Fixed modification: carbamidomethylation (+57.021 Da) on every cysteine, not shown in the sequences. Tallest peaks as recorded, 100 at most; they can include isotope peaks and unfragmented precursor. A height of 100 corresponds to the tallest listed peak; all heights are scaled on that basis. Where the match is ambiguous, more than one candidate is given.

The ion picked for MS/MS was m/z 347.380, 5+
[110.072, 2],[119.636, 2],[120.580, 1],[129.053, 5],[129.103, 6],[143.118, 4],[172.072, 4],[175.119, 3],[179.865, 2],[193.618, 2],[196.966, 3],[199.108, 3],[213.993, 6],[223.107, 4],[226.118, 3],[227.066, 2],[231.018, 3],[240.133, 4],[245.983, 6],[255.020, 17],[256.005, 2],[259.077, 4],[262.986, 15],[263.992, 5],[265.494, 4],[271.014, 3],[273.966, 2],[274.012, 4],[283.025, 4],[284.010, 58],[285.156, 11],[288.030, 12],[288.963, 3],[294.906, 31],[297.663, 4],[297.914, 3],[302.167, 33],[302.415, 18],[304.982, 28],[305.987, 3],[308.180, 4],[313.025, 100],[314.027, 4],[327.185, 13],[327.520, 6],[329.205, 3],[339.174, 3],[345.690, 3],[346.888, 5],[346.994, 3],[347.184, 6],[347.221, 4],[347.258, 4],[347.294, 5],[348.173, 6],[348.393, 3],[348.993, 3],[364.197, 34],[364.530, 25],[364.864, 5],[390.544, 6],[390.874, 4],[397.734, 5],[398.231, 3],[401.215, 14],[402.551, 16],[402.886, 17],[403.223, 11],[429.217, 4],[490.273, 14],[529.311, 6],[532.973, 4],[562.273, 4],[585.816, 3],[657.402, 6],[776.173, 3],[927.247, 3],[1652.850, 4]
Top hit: NGLENPEGGAHKKPER, high
PTMs: none
Intensity explained: 20%
Bond coverage: 10 of 15
From protein: DNA-binding protein RFX5 (RFX5, P48382)
Position in protein: 268-283
Organism: Homo sapiens
Stretches of unproven order: N1-G2, E4-N5, P6-E7, G9-A10, P14-E15
Peak identities: 110.072 = Imm-H, 172.072 = b2, 175.119 = y1, 265.494 = y6 3+, 285.156 = b3, 308.180 = y8 3+, 327.185 = y9 3+, 327.520 = y9 3+ isotope, 329.205 = y5 2+, 397.734 = y6 2+, 401.215 = y3, 402.551 = y11 3+, 402.886 = y11 3+ isotope, 403.223 = y11 3+ 2nd isotope, 490.273 = y9 2+, 529.311 = y4, 657.402 = y5

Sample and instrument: The sample analysed here came from Homo sapiens. Proteins were proteolysed with trypsin. Ions fragmented via HCD.